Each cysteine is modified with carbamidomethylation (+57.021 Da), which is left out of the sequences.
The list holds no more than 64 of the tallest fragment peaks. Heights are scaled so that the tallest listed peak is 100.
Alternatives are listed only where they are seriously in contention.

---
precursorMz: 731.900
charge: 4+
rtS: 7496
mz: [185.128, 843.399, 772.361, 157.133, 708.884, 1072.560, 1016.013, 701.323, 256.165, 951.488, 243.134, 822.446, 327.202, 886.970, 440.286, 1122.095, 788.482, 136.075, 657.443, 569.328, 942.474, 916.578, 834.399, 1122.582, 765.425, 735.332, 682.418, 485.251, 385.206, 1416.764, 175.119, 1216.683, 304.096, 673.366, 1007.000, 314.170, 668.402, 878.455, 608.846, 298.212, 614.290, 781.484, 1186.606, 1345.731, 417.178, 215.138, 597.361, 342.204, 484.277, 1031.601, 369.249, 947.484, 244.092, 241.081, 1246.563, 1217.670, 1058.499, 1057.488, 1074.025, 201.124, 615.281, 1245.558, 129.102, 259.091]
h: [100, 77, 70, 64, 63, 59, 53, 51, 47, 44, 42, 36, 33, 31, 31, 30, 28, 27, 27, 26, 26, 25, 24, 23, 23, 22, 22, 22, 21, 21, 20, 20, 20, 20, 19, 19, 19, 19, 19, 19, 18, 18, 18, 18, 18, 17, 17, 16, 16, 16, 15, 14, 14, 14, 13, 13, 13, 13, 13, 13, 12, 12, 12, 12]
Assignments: y1-H2O at 129.102 | a2 at 157.133 | b2 at 185.128 | internal LE-CO at 215.138 | internal EE-H2O at 241.081 | internal LE at 243.134 | internal EN at 244.092 | internal AIA at 256.165 | internal EE at 259.091 | b3 at 298.212 | internal ALE at 314.170 | internal AIAA at 327.202 | internal LEV at 342.204 | b4 at 369.249 | internal AALE at 385.206 | b5 at 440.286 | y11 2+ at 608.846 | y6 at 657.443 | y12 2+ at 673.366 | b7 at 682.418 | y13 2+ at 708.884 | y14 2+ at 765.425 | b8 at 781.484 | y7 at 788.482 | y15 2+ at 822.446 | y16-NH3 2+ at 878.455 | y16 2+ at 886.970 | y8 at 916.578 | y17 2+ at 951.488 | y18-H2O 2+ at 1007.000 | y18 2+ at 1016.013 | y9 at 1031.601 | y19 2+ at 1072.560 | y20 2+ at 1122.095 | y21 2+ at 1186.606 | y11 at 1216.683 | y12 at 1345.731 | y13 at 1416.764
Possible peptides:
- IAIAALEVLEEENLAENADKMGAILRK: firm
Calculated monoisotopic mass: 2923.5689 Da; Backbone bonds with an ion: 19 of 26; Precursor neutral mass: 2923.571 Da; Stretches of unproven order: I1-A2, N17-A18, G22-K27
Probable co-eluting peptide: AGYTDQVVIGMDVAASEFYR, charge 3, m/z 731.35; its peaks: y1 at 175.119 | y3 at 485.251 | y4 at 614.290 | y5 at 701.323 | b7 at 735.332 | y6 at 772.361 | b8 at 834.399 | y7 at 843.399 | y8 at 942.474 | b9 at 947.484 | y9 at 1057.488 | y11 at 1245.558

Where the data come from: The sample originates from Mus musculus. Protein digestion was performed with trypsin. Fragment spectra were generated by HCD and measured on Orbitrap Exploris 480.